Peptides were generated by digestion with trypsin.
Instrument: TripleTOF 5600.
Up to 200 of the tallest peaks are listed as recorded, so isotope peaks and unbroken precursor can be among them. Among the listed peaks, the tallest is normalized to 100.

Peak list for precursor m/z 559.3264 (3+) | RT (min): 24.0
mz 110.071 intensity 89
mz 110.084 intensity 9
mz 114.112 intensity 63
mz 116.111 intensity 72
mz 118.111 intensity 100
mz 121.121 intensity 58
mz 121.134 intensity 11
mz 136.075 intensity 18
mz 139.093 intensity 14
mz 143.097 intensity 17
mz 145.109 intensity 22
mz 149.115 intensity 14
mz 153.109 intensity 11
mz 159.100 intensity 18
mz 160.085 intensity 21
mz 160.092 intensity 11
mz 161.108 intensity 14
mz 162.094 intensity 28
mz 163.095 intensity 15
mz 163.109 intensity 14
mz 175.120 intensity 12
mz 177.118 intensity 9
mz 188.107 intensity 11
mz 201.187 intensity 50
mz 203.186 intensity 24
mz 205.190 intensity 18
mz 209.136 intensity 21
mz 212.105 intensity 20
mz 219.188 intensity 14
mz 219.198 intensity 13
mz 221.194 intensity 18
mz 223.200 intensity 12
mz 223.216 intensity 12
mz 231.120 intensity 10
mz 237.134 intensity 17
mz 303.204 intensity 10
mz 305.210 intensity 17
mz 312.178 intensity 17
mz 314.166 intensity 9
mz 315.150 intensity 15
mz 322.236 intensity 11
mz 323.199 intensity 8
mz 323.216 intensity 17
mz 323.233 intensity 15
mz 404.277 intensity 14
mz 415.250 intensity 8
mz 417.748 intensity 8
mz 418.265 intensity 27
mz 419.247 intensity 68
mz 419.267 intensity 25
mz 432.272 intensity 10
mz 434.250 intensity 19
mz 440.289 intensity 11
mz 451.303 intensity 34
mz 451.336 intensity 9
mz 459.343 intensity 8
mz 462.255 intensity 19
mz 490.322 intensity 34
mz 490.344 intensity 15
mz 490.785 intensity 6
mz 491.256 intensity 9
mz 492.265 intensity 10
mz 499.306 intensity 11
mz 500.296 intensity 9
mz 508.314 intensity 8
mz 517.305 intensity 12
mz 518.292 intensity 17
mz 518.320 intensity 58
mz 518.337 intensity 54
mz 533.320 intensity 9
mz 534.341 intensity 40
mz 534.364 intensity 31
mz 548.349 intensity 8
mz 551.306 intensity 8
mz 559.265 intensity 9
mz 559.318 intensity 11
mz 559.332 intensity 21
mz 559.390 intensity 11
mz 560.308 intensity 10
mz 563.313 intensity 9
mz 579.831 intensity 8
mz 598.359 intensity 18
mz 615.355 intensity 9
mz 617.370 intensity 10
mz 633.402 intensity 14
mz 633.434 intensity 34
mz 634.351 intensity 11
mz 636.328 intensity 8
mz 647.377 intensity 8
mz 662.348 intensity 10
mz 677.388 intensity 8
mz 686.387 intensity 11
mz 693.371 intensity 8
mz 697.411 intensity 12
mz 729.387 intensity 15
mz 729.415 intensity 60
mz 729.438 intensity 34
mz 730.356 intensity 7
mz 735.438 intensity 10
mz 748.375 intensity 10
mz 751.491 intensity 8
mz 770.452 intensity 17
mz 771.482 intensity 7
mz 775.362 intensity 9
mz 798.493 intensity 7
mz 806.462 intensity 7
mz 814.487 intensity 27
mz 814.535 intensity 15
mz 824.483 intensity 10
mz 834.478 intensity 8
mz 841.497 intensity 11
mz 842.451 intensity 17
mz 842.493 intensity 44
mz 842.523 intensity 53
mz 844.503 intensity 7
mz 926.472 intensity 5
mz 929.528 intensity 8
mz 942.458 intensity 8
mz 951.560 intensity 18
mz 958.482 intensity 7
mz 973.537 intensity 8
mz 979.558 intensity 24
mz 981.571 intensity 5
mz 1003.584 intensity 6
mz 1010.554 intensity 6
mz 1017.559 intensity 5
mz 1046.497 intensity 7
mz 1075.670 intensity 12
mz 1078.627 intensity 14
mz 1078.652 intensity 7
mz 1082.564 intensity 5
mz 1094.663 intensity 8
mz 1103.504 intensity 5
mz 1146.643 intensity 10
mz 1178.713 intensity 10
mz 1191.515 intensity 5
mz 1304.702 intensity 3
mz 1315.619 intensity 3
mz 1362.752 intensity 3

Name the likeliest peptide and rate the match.
[+304.2054]-NVPNLHVM[+15.9949]K[+304.2054]
How sure: confident, 99%

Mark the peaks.
y(2) at 598.36; y(3) at 697.41; y(4) at 834.48; y(4)++ at 417.75; y(7)++ at 579.83; b(1) at 419.25; b(2) at 518.32; b(4) at 729.42; b(5) at 842.49; b(6) at 979.56; b(7) at 1078.63; y(7)-CH4SO at 1094.66; b(5)-H2O at 824.48; a(2) at 490.32; a(6) at 951.56; imm(H) at 110.07; whole tag at 305.21; reporter at 114.11; reporter at 116.11; reporter at 118.11; reporter at 121.12

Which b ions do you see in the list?
b1, b2, b4, b5, b6 and b7.

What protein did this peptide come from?
Small ribosomal subunit protein eS10 (A0ABI8ABG1), residues 39 to 47.